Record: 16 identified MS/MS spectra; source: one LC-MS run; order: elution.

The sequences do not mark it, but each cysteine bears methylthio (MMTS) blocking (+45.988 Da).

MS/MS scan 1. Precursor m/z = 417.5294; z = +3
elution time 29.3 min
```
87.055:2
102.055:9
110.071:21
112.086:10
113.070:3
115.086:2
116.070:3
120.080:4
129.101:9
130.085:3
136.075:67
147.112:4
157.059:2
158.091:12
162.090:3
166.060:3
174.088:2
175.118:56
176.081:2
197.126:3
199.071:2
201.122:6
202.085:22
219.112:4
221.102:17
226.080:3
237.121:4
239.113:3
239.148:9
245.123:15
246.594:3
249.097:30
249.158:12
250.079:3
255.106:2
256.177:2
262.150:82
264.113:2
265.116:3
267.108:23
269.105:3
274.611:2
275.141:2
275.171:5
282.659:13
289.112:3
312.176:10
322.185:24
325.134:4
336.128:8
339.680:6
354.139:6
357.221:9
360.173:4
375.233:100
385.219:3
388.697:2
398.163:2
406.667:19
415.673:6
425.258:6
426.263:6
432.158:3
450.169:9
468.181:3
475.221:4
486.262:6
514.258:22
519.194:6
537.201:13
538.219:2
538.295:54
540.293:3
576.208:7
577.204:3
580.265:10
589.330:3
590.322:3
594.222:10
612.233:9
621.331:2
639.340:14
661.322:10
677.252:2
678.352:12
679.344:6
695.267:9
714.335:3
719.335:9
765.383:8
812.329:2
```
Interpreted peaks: {"Imm-N": 87.055, "a1": 102.055, "Imm-H": 110.071, "Imm-R-17": 112.086, "Imm-Y": 136.075, "y1-17": 158.091, "y1": 175.118, "int. IS": 201.122, "b4-17^2+": 226.080, "int. TY-28": 237.121, "a2": 239.113, "y2-17": 245.123, "b2-18": 249.097, "y2": 262.150, "int. TY": 265.116, "b2": 267.108, "b5-18^2+": 269.105, "int. SNS": 289.112, "b3-18": 336.128, "y6-18^2+": 339.680, "b3": 354.139, "y3-18": 357.221, "y3": 375.233, "b4-18": 450.169, "b4": 468.181, "b5-18": 537.201, "y4": 538.295, "b6-18": 594.222, "b6": 612.233, "y5-18": 621.331, "y5": 639.340, "y6-18": 678.352, "b7-18": 695.267, "y7-18": 765.383}
Peptide call: EHSNSGTYISR (very high, 99%)

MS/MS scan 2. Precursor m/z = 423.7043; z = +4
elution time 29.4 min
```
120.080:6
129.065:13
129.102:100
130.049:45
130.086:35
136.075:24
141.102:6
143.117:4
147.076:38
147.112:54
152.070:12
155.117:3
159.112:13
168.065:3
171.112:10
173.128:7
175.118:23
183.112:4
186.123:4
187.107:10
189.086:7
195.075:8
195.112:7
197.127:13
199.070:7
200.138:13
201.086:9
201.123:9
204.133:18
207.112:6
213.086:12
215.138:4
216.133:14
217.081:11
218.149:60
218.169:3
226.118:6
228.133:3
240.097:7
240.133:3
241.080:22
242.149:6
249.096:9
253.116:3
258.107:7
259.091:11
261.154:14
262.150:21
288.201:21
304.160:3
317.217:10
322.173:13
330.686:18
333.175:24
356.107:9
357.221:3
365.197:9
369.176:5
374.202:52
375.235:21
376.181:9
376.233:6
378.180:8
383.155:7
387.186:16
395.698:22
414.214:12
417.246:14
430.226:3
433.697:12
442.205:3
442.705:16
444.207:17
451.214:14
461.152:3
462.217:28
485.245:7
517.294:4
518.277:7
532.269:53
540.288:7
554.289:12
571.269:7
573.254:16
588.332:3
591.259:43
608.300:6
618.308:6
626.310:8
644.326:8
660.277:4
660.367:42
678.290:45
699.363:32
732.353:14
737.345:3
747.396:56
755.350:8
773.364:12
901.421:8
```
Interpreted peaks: {"b2^2+": 129.102, "y1-17": 130.086, "y1": 147.112, "y2-18": 200.138, "y2-17": 201.123, "y2": 218.149, "y3": 333.175, "b6-18^2+": 378.180, "b6^2+": 387.186, "b7-18^2+": 442.205, "b7-17^2+": 442.705, "y4-18": 444.207, "b7^2+": 451.214, "int. SEED": 461.152, "y4": 462.217, "y5-18": 573.254, "y5": 591.259, "b5-18": 626.310, "b5": 644.326, "y6-18": 660.277, "y6": 678.290, "b6-18": 755.350, "b6": 773.364, "b7": 901.421}
Peptide call: KKEEEEQLSEEDAK (very high, 99%)

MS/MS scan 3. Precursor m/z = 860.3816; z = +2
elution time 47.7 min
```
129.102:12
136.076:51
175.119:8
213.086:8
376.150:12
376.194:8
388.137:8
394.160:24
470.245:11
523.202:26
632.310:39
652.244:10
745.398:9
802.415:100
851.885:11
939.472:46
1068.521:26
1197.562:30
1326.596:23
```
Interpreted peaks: {"Imm-Y": 136.076, "y1": 175.119, "b2-18": 213.086, "b3-18": 376.150, "y3": 376.194, "int. EEE": 388.137, "b3": 394.160, "y8^2+": 470.245, "b4": 523.202, "y5": 632.310, "b5": 652.244, "y6": 745.398, "y7": 802.415, "y8": 939.472, "y9": 1068.521, "y10": 1197.562, "y11": 1326.596}
Peptide call: (+42.01)-STYEEEHGIQQNSR (very high, 99%)

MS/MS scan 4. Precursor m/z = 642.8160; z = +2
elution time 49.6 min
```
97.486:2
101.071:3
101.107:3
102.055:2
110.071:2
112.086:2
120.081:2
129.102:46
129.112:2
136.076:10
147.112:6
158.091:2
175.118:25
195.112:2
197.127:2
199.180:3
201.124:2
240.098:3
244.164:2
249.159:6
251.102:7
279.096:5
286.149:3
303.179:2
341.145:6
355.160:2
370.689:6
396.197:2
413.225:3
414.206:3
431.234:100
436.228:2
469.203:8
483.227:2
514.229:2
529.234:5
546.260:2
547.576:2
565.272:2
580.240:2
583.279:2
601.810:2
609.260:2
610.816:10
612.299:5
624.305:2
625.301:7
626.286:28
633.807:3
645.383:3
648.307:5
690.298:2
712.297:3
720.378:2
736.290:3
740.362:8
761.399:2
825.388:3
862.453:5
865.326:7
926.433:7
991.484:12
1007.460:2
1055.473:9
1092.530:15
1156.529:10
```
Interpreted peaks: {"a1": 101.107, "Imm-E": 102.055, "Imm-R-17": 112.086, "Imm-F": 120.081, "Imm-R": 129.112, "y1-17": 158.091, "y1": 175.118, "y3": 436.228, "y4": 565.272, "p-64^2+": 610.816, "p-18^2+": 633.807, "y5-64": 648.307, "y5": 712.297, "y6": 825.388, "y7": 926.433, "y8-64": 991.484, "y8": 1055.473, "y9-64": 1092.530, "y9": 1156.529}
Peptide call: KTETLM(+15.99)ENFR (very high, 99%)

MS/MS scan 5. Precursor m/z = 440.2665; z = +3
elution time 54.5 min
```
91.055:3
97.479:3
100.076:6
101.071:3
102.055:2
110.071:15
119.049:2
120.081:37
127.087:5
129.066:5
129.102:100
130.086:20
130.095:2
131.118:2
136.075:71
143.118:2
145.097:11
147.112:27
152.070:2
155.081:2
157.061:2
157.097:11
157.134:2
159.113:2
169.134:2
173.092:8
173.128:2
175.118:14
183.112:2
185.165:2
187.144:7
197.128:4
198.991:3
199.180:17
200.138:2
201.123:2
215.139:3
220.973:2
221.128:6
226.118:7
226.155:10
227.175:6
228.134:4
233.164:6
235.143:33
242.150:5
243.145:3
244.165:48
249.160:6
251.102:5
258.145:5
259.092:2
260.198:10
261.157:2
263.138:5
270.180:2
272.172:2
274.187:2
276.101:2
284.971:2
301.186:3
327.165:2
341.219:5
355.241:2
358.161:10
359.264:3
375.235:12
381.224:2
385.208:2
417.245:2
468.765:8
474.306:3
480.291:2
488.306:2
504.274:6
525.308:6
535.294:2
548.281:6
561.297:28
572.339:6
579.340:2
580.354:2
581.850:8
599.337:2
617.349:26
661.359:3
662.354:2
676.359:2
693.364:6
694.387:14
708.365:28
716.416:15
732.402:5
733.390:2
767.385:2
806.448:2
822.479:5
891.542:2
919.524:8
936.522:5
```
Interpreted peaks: {"Imm-H": 110.071, "a2": 129.102, "y1-17": 130.086, "y1": 147.112, "b2": 157.097, "y2-18": 226.155, "y2": 244.165, "b3": 270.180, "int. LLN": 341.219, "y3": 381.224, "y8^2+": 468.765, "y4": 480.291, "y9^2+": 525.308, "y10^2+": 581.850, "y6": 694.387, "y7": 822.479, "y8": 936.522}
Peptide call: GVLLNKDVVHPK (very high, 99%)
Probable second peptide in the scan: YVEEVIK (2+, m/z 440.24): y2 260.198, b2 263.138, y3 359.264, y4 488.306, y5 617.349, y6 716.416

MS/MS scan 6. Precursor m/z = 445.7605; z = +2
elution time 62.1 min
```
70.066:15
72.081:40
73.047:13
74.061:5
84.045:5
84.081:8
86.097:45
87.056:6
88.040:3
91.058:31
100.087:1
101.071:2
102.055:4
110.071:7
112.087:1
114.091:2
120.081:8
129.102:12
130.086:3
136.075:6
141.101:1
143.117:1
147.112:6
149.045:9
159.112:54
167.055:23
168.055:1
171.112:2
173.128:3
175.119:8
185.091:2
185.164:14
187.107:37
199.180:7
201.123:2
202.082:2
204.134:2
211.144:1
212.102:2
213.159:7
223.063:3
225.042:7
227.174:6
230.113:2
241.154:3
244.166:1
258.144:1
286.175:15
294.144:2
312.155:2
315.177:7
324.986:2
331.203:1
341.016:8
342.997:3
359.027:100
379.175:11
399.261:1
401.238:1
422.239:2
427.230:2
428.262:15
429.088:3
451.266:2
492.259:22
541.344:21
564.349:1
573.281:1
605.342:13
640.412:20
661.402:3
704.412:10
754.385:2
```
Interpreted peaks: {"Imm-V": 72.081, "Imm-L/I": 86.097, "Imm-R-17": 112.087, "a2": 159.112, "y1": 175.119, "b2": 187.107, "b3": 286.175, "y3-64": 315.177, "y3": 379.175, "b4": 399.261, "y4-64": 428.262, "y4": 492.259, "y5-64": 541.344, "y5": 605.342, "y6-64": 640.412, "y6": 704.412}
Peptide call: SVVIIGM(+15.99)R (very high, 99%)

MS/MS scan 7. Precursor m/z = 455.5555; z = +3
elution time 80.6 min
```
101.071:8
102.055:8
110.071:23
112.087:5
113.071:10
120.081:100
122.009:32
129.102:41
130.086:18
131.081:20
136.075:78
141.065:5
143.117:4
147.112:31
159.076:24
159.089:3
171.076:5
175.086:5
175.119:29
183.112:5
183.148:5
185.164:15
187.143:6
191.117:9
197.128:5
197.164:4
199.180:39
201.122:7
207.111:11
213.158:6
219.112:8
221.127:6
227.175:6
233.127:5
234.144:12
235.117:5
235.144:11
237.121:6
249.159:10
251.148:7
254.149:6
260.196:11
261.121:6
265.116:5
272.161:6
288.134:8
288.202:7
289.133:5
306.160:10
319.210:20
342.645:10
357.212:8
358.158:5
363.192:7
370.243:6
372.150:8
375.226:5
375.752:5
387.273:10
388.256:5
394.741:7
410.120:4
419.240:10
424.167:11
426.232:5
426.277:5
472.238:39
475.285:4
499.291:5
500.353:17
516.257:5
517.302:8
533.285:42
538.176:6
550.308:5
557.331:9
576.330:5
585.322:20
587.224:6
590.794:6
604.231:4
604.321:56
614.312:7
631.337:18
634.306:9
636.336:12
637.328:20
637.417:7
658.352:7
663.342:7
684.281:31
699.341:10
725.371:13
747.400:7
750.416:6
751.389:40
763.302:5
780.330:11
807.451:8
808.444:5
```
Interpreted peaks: {"Imm-Q": 101.071, "Imm-E": 102.055, "y1-18": 129.102, "y1-17": 130.086, "y1": 147.112, "y2": 260.196, "b3": 357.212, "y3-18": 370.243, "y3": 388.256, "b4": 472.238, "y4-18": 499.291, "a5": 557.331, "b5": 585.322, "y5-17": 614.312, "y5": 631.337, "y6-17": 763.302, "y6": 780.330}
Peptide call: KVEDICNEQIK (high, 90%)
Probable second peptide in the scan: GTFANIMR (2+, m/z 455.23): b2 159.076, y1 175.119, y2 306.160, y3 419.240, y4 533.285, y5 604.321, y6 751.389

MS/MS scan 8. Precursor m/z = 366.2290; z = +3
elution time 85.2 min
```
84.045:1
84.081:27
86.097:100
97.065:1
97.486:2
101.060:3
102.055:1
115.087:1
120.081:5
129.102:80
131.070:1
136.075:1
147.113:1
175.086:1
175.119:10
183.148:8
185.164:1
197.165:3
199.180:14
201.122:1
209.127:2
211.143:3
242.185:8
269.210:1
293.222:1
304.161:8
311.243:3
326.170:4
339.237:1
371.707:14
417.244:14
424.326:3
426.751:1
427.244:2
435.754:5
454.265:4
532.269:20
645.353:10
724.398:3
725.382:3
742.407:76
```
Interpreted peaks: {"Imm-E-18": 84.045, "Imm-K-17": 84.081, "Imm-L/I": 86.097, "Imm-E": 102.055, "y1": 175.119, "int. PL-28": 183.148, "a2": 199.180, "y3^2+": 209.127, "int. PL": 211.143, "int. LK": 242.185, "y2": 304.161, "int. PLD": 326.170, "int. LKP": 339.237, "y6^2+": 371.707, "y3": 417.244, "y7-18^2+": 426.751, "y7-17^2+": 427.244, "y7^2+": 435.754, "int. KPLD": 454.265, "y4": 532.269, "y5": 645.353, "y6-18": 724.398, "y6-17": 725.382, "y6": 742.407}
Peptide call: LLKPLDLER (very high, 99%)

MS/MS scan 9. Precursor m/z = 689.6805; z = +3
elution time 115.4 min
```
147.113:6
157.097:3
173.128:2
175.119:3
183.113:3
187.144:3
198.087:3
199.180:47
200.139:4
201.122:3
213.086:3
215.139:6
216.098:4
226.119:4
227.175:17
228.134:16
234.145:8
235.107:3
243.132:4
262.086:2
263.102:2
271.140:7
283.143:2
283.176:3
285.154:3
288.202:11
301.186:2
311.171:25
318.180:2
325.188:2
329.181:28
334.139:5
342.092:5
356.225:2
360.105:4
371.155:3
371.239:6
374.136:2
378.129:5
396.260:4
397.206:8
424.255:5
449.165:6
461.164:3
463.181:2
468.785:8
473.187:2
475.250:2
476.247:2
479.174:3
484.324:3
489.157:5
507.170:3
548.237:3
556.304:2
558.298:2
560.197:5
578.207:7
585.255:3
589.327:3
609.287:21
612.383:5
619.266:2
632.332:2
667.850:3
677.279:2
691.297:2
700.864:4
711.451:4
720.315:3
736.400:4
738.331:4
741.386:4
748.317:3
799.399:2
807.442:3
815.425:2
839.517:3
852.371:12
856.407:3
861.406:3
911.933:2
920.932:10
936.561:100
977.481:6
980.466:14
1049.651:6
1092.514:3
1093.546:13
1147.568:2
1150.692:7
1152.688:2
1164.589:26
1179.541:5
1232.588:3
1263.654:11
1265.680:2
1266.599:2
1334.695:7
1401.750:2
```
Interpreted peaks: {"y1": 147.113, "a2": 199.180, "b2": 227.175, "y2": 234.145, "int. FAV": 318.180, "int. DFA": 334.139, "int. EDD-18": 342.092, "int. LKN": 356.225, "int. EDD": 360.105, "int. DDF": 378.129, "y3": 397.206, "int. DDFA": 449.165, "int. PDYS": 463.181, "int. LEDD": 473.187, "int. EDDF": 507.170, "y5": 609.287, "y11^2+": 632.332, "y12^2+": 667.850, "y6-18": 720.315, "y6": 738.331, "y13^2+": 741.386, "y7": 852.371, "y15^2+": 856.407, "y16-18^2+": 911.933, "y16^2+": 920.932, "y17^2+": 977.481, "y8": 980.466, "y9": 1093.546, "y10-17": 1147.568, "y10": 1164.589, "y11": 1263.654, "y12": 1334.695}
Peptide call: ILEDDFAVALKNEPDYSK (very high, 99%)
Probable second peptide in the scan: INTLPQVQLPVR (2+, m/z 689.41): y1 175.119, b2 228.134, b3 329.181, y3 371.239, y4 484.324, y5 612.383, y6 711.451, y8 936.561, y9 1049.651, y10 1150.692

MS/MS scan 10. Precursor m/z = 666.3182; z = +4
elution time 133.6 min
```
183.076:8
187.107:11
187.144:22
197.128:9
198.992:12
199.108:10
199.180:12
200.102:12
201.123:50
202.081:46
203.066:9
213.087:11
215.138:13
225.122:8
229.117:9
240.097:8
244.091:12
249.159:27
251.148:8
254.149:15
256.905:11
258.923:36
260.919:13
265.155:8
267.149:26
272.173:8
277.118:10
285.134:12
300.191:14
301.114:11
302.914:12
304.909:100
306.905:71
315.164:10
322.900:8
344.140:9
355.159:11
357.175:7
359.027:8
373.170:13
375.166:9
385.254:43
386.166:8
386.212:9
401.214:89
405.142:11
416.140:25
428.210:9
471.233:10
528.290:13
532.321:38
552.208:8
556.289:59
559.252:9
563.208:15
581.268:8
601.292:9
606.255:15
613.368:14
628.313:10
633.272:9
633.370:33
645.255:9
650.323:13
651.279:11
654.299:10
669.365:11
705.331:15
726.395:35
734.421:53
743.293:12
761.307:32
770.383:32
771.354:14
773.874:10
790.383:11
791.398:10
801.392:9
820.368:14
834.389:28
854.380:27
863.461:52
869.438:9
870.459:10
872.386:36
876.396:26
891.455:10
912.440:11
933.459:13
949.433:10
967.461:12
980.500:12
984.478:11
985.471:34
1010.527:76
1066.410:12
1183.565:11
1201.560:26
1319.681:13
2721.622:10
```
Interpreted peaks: {"b2": 285.134, "y3": 401.214, "a5": 528.290, "b5": 556.289, "p-64^4+": 650.323, "y11^2+": 654.299, "b6": 669.365, "b7": 726.395}
Peptide call: HFSALIGWSDLQNSIDSM(+15.99)KDPER (high, 90%)

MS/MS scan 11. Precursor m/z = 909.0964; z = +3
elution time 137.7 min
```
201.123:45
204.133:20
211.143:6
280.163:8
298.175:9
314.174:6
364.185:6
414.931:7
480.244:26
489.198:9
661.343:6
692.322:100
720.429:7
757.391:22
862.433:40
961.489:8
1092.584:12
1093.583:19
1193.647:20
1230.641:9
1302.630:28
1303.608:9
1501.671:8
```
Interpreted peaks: {"b2": 201.123, "y2": 204.133, "int. LP": 211.143, "int. PTV-18": 280.163, "int. PTV": 298.175, "b3": 364.185, "y4": 480.244, "int. PDFE": 489.198, "y6": 692.322, "y8": 862.433, "y9": 961.489}
Peptide call: SIYPTVYSLHDM(+15.99)PDEVGLPDFEGK (high, 90%)

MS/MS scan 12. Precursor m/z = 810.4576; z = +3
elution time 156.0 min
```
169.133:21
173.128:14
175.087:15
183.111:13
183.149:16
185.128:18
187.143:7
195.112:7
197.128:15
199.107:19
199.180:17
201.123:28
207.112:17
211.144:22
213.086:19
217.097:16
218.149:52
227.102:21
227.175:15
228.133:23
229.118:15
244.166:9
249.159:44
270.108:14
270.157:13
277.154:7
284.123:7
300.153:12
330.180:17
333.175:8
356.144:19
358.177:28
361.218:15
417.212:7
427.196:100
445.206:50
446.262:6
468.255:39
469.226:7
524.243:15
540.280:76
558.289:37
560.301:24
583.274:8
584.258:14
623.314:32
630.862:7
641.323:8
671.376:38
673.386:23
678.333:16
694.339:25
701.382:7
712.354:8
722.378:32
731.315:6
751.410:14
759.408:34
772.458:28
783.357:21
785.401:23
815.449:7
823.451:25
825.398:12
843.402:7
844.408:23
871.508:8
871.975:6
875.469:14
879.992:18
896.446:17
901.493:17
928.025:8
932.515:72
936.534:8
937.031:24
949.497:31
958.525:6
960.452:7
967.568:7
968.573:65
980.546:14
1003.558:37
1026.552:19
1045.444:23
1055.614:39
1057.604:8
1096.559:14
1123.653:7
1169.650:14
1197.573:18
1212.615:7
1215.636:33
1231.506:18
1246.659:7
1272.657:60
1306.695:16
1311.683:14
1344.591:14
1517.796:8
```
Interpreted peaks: {"a2": 183.111, "y2-17": 201.123, "y2": 218.149, "int. LDA": 300.153, "a3": 330.180, "y3": 333.175, "b3": 358.177, "a4": 417.212, "b4-18": 427.196, "b4": 445.206, "y4": 446.262, "b5-18": 540.280, "b5": 558.289, "y5": 560.301, "b11^2+": 630.862, "b6": 671.376, "y6": 673.386, "b13-18^2+": 722.378, "y14^2+": 759.408, "y7": 772.458, "y15^2+": 823.451, "y8": 871.508, "y16^2+": 879.992, "y17-17^2+": 928.025, "y17^2+": 936.534, "y9": 968.573, "y10": 1055.614, "b10": 1123.653, "y11": 1169.650, "y12": 1306.695, "y14": 1517.796}
Peptide call: (-17.03)-QVFSLLIKPNHNSPVVINLDAK (very high, 99%)

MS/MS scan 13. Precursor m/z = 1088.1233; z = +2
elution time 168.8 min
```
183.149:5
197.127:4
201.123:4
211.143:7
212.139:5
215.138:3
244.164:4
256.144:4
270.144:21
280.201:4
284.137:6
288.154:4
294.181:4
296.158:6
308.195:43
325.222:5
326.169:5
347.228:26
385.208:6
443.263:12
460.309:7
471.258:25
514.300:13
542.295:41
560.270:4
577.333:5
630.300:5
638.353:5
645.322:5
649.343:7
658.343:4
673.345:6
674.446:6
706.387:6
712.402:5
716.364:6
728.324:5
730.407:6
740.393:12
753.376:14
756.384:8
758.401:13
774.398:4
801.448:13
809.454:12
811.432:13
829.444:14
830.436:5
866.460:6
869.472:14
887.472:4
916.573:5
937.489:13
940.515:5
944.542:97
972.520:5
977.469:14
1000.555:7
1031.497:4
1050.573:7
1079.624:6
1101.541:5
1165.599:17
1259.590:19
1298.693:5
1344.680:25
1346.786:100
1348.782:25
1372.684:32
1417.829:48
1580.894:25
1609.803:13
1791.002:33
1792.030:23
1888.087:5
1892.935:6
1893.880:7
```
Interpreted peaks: {"int. LP-28": 183.149, "int. LT-18": 197.127, "int. SL": 201.123, "int. LP": 211.143, "int. LT": 215.138, "b3-18": 270.144, "b3": 288.154, "int. LPP": 308.195, "y3": 347.228, "b4": 385.208, "y4": 460.309, "int. PPLY": 471.258, "int. PPLYA": 542.295, "int. PAVYE": 560.270, "b6-18": 577.333, "y6": 674.446, "a7": 730.407, "b7-18": 740.393, "b7": 758.401, "a8": 801.448, "b8-18": 811.432, "b8": 829.444, "y8": 916.573, "y17^2+": 944.542, "y9": 1079.624, "y12": 1346.786, "y13": 1417.829, "y14": 1580.894, "y16": 1791.002, "y17": 1888.087}
Peptide call: SSLPPLYAPAVYELTLISLK (very high, 99%)

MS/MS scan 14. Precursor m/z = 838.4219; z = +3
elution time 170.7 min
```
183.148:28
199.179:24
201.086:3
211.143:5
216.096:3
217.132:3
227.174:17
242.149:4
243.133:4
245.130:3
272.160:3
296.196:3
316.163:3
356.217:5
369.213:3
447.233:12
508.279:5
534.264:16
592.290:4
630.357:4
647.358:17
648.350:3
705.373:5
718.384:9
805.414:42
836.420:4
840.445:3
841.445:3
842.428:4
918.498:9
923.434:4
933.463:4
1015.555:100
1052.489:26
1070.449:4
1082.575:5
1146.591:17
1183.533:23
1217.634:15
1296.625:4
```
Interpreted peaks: {"int. PI-28": 183.148, "a2": 199.179, "int. PI": 211.143, "b2": 227.174, "int. IE": 243.133, "int. MI": 245.130, "int. ISA": 272.160, "y2-17": 316.163, "b3": 356.217, "int. PISA": 369.213, "y4": 447.233, "y10^2+": 508.279, "y5": 534.264, "y7": 718.384, "y8": 805.414, "y9": 918.498, "y10": 1015.555, "b9": 1052.489, "y11": 1146.591, "b10": 1183.533, "y12": 1217.634, "b11": 1296.625}
Peptide call: LIEFGFTDEMIAMPISALSGGWK (very high, 99%)

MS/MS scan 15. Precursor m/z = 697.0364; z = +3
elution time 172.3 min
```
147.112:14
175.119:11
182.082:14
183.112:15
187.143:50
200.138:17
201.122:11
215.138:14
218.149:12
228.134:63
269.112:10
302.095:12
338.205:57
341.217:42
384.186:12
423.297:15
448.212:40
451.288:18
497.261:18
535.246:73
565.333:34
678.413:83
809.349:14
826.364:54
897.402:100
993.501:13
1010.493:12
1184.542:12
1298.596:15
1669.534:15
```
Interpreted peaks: {"y1": 175.119, "int. SI-18": 183.112, "int. LN-28": 200.138, "int. SI": 201.122, "int. LN": 228.134, "b3": 338.205, "int. LLN": 341.217, "a4": 423.297, "y4": 448.212, "b4": 451.288, "y5": 535.246, "b5": 565.333, "b6": 678.413, "y7-17": 809.349, "y7": 826.364, "y8": 897.402, "y9": 1010.493, "y11": 1184.542, "y12": 1298.596}
Peptide call: (-17.03)-QLLLNILNSSIAQYSGSER (very high, 99%)

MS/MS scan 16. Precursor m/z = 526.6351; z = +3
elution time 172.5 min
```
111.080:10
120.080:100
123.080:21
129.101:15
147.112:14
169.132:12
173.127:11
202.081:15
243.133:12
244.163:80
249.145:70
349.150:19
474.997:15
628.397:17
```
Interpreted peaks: {"Imm-F": 120.080, "y1-18": 129.101, "y1": 147.112, "b2": 202.081, "int. LE": 243.133, "y2": 244.163, "b3": 349.150, "y6": 628.397}
Peptide call: SNFILEVFGTIIPK (high, 90%)

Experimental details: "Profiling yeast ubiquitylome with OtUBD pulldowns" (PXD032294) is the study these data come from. Sample organism: Saccharomyces cerevisiae. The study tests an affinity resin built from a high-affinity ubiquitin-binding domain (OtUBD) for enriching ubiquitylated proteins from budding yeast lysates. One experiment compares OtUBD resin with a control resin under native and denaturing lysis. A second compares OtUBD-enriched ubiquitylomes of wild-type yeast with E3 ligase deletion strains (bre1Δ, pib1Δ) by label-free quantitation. Experimental condition: material: whole cell lysate, affinity pulldown eluate; medium: YPD; time: mid-exponential phase. Cleaved with trypsin. These spectra were measured on Q Exactive.